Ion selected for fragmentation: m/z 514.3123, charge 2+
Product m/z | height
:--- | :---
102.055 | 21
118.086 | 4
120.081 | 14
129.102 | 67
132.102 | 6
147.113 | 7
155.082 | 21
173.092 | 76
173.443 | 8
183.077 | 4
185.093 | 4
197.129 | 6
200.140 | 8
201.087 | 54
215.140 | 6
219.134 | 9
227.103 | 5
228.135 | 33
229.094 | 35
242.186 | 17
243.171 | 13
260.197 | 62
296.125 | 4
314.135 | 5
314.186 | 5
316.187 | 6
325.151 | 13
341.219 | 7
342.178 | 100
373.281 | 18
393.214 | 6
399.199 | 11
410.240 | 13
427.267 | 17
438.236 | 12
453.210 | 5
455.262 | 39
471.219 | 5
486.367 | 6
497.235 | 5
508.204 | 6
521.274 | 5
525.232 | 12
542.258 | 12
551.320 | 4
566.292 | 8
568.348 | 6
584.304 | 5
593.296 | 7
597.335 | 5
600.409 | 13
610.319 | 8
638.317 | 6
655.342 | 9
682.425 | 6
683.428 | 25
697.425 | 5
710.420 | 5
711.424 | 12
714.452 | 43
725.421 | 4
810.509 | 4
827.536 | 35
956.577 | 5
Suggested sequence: AEINNIIKI 99%
Modified residues: none
Elemental formula: C46H82N12O14
Precursor error: +2.6 ppm
Matched intensity: 57%
Cleavages seen: 8 of 8
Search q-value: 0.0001
Measured neutral mass: 1026.610 Da
Residues the ladder does not order: none
Interpreted peaks: int. INN 342.18; a2 173.09; y2 260.20; b2 201.09; y6 714.45; int. INNI 455.26; y7 827.54; immonium E 102.06; y3 373.28; y2-H2O 242.19; y2-NH3 243.17; y5 600.41; b5-NH3 525.23; b5 542.26; b6 655.34; int. NII 341.22; b6-NH3 638.32; y4 486.37; y1 132.10; y8 956.58; y6-NH3 697.43; int. EINN 471.22; y7-NH3 810.51; b2-H2O 183.08

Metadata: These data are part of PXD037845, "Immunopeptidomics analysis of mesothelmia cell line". Organism: Homo sapiens. No protease step here; the peptides were measured undigested. The mass spectrometer used for acquisition was Orbitrap Fusion.